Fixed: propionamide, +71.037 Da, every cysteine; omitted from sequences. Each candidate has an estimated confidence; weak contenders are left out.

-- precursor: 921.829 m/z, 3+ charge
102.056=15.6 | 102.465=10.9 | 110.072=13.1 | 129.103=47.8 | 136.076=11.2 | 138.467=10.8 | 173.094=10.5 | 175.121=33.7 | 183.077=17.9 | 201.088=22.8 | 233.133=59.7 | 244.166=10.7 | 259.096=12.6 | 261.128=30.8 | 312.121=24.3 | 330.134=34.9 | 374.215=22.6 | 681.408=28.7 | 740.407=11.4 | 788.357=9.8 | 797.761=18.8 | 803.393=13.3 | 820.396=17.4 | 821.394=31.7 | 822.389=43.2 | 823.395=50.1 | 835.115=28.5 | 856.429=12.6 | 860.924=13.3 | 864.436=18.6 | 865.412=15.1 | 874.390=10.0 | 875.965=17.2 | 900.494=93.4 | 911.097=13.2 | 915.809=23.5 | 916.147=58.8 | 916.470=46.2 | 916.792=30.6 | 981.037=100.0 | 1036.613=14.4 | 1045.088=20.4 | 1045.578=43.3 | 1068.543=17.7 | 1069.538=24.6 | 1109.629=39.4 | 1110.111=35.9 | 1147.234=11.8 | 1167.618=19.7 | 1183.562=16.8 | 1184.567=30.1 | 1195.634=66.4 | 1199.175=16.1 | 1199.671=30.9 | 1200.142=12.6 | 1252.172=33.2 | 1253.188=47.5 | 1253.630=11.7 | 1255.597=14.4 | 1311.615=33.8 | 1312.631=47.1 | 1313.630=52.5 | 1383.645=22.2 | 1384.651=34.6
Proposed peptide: M[Oxidation]IIGDEKPITCRPADLLEPGLPAAR
Estimated probability: 90%
Modified residues: oxidation on M1; Molecular formula: C120H203N33O37S2; Backbone bonds with an ion: 8 of 24; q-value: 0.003
Explained peaks:
102.056 E immonium
175.121 y1
233.133 a2
261.128 b2
374.215 b3
681.408 y7
803.393 b7
835.115 y23 3+
864.436 b15 2+
875.965 y16 2+
900.494 p-CH4SO 3+
915.809 p-H2O 3+
916.147 p-NH3 3+
981.037 y18 2+
1036.613 y10
1045.088 y19 2+
1195.634 y22 2+
1252.172 y23 2+

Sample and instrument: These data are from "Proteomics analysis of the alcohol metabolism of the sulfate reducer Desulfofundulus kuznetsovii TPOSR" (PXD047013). Sample origin: Desulfofundulus sp. TPOSR. Recorded for this sample: strain: TPOSR (DSM 110707); genome: GCF_011393055.1; material: cells; treatment: lactate (20 mM) as electron donor; time: mid-exponential phase. Proteolysis: trypsin. Acquisition: HCD on Orbitrap Exploris 480.